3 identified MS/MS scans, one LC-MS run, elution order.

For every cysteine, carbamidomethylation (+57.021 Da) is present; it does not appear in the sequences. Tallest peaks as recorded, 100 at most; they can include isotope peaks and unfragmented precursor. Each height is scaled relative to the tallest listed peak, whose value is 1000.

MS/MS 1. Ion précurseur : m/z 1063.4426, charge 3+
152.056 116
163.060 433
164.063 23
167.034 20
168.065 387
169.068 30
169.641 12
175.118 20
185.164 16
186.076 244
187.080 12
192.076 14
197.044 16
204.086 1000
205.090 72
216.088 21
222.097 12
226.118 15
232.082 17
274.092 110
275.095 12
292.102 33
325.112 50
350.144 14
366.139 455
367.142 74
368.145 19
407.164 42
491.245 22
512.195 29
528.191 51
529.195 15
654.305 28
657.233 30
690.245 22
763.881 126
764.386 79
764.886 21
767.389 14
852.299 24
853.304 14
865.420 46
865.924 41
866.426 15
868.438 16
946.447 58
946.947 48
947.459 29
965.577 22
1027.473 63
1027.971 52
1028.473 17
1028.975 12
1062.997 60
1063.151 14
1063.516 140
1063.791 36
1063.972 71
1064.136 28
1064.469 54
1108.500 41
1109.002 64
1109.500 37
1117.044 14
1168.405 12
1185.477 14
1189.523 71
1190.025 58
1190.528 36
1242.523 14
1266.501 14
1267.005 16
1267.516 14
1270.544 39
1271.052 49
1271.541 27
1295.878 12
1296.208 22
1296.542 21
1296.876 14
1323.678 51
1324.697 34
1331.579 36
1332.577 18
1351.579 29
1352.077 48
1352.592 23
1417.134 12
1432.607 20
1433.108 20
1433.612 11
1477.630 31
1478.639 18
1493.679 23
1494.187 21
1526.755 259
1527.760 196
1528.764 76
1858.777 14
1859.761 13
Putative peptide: IVNETLYENTK, glycosylated (about 1865 Da of glycan, composition uncertain) (90%)
Explained peaks:
- HexNAc-2H2O oxonium, 168.065
- HexNAc-2H2O oxonium M+1, 169.068
- a2, 185.164
- HexNAc-H2O oxonium, 186.076
- HexNAc-H2O oxonium M+1, 187.080
- HexNAc oxonium, 204.086
- HexNAc oxonium M+1, 205.090
- HexHexNAc oxonium, 366.139
- HexHexNAc oxonium M+1, 367.142
- HexHexNAc oxonium M+2, 368.145
- y4, 491.245
- Hex2HexNAc oxonium, 528.191
- Hex2HexNAc oxonium M+1, 529.195
- y5, 654.305
- Y1^2, 763.881
- Y1^2 M+1, 764.386
- Y1^2 M+2, 764.886
- y6, 767.389
- Y2^2, 865.420
- Y2^2 M+1, 865.924
- Y2^2 M+2, 866.426
- y7, 868.438
- Y3^2, 946.447
- Y3^2 M+1, 946.947
- Y4^2, 1027.473
- Y4^2 M+1, 1027.971
- Y4^2 M+2, 1028.473
- Y4^2 M+3, 1028.975
- Y5^2, 1108.500
- Y5^2 M+1, 1109.002
- Y5^2 M+2, 1109.500
- Y0, 1323.678
- Y1, 1526.755
- Y1 M+1, 1527.760
- Y1 M+2, 1528.764

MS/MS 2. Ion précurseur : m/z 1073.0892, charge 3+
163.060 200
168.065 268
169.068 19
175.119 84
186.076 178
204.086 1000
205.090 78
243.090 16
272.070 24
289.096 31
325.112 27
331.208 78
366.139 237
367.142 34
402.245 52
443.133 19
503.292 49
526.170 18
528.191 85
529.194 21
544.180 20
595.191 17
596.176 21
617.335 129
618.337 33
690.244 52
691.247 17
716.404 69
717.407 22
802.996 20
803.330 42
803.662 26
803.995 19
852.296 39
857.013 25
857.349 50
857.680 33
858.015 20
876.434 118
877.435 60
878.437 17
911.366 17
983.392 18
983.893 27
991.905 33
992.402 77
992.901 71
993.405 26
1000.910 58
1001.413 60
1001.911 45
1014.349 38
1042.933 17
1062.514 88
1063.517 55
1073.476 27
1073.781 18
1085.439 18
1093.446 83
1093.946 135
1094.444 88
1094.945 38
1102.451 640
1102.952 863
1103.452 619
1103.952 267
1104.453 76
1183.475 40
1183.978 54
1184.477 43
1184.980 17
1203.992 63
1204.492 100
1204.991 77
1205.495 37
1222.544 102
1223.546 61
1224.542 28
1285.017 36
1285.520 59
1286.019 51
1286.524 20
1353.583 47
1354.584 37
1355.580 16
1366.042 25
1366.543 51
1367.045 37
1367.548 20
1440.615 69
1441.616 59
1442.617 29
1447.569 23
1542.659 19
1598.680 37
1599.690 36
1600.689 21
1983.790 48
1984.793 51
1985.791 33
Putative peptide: QCN(+1216.42)GTSMCWCVNTAGVR (90%)
Calculated mass: 3216.2350 Da
Mass error: +3.4 ppm
Explained peaks:
- HexNAc-2H2O oxonium, 168.065
- HexNAc-2H2O oxonium M+1, 169.068
- y1, 175.119
- HexNAc-H2O oxonium, 186.076
- HexNAc oxonium, 204.086
- HexNAc oxonium M+1, 205.090
- b2-NH3, 272.070
- b2, 289.096
- y3, 331.208
- HexHexNAc oxonium, 366.139
- HexHexNAc oxonium M+1, 367.142
- y4, 402.245
- b4-NH3, 443.133
- y5, 503.292
- Hex2HexNAc oxonium, 528.191
- Hex2HexNAc oxonium M+1, 529.194
- b5-NH3, 544.180
- y6, 617.335
- y6 M+1, 618.337
- y7, 716.404
- y7 M+1, 717.407
- Y2^3, 802.996
- Y2^3 M+1, 803.330
- Y2^3 M+2, 803.662
- Y2^3 M+3, 803.995
- Y3^3, 857.013
- Y3^3 M+1, 857.349
- Y3^3 M+2, 857.680
- Y3^3 M+3, 858.015
- y8, 876.434
- y8 M+1, 877.435
- y8 M+2, 878.437
- Y0^2, 1000.910
- Y0^2 M+1, 1001.413
- Y0^2 M+2, 1001.911
- y9, 1062.514
- y9 M+1, 1063.517
- Y1^2, 1102.451
- Y1^2 M+1, 1102.952
- Y1^2 M+2, 1103.452
- Y1^2 M+3, 1103.952
- Y2^2, 1203.992
- Y2^2 M+1, 1204.492
- Y2^2 M+2, 1204.991
- Y2^2 M+3, 1205.495
- y10, 1222.544
- y10 M+1, 1223.546
- y10 M+2, 1224.542
- Y3^2, 1285.017
- Y3^2 M+1, 1285.520
- Y3^2 M+2, 1286.019
- Y3^2 M+3, 1286.524
- y11, 1353.583
- y11 M+1, 1354.584
- y11 M+2, 1355.580
- Y4^2, 1366.042
- Y4^2 M+1, 1366.543
- Y4^2 M+2, 1367.045
- Y4^2 M+3, 1367.548
- y12, 1440.615
- y12 M+1, 1441.616
- y12 M+2, 1442.617
- y14, 1598.680
- y14 M+1, 1599.690
- y14 M+2, 1600.689

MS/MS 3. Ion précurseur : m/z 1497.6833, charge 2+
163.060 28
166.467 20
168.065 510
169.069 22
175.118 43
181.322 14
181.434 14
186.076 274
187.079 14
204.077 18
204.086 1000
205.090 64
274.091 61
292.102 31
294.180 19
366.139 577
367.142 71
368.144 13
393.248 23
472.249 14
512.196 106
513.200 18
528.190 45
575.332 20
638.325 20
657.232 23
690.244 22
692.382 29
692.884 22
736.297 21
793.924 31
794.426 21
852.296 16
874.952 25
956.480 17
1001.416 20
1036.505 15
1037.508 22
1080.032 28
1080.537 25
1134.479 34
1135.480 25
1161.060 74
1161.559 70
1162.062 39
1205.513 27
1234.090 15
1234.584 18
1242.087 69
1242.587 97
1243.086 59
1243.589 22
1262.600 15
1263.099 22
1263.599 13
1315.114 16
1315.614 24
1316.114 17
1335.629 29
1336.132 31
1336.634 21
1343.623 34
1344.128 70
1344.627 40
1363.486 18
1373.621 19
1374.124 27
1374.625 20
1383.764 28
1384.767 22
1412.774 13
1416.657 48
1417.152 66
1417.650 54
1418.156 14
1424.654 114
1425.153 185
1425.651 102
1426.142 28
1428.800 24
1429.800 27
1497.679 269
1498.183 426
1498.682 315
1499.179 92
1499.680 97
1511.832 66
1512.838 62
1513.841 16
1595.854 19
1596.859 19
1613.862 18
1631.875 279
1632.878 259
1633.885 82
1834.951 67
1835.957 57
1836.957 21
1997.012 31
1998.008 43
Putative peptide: FTPPVVNVTWLR plus an N-glycan near 1566 Da; its composition is open (90%)
Explained peaks:
- HexNAc-2H2O oxonium, 168.065
- HexNAc-2H2O oxonium M+1, 169.069
- y1, 175.118
- HexNAc-H2O oxonium, 186.076
- HexNAc-H2O oxonium M+1, 187.079
- HexNAc oxonium, 204.086
- HexNAc oxonium M+1, 205.090
- internal-PPV, 294.180
- HexHexNAc oxonium, 366.139
- HexHexNAc oxonium M+1, 367.142
- HexHexNAc oxonium M+2, 368.144
- internal-PPVV, 393.248
- HexHexNAcFuc oxonium, 512.196
- HexHexNAcFuc oxonium M+1, 513.200
- Hex2HexNAc oxonium, 528.190
- y4, 575.332
- Y4^2, 1080.032
- Y4^2 M+1, 1080.537
- Y5^2, 1161.060
- Y5^2 M+1, 1161.559
- Y5^2 M+2, 1162.062
- Y0, 1428.800
- Y0 M+1, 1429.800
- parent^2, 1497.679
- parent^2 M+1, 1498.183
- parent^2 M+2, 1498.682
- parent^2 M+3, 1499.179
- Y1, 1631.875
- Y1 M+1, 1632.878
- Y1 M+2, 1633.885
- Y2, 1834.951
- Y2 M+1, 1835.957
- Y2 M+2, 1836.957
- Y3, 1997.012
- Y3 M+1, 1998.008

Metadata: Proteolysis was carried out with trypsin. Peptides were fragmented with HCD.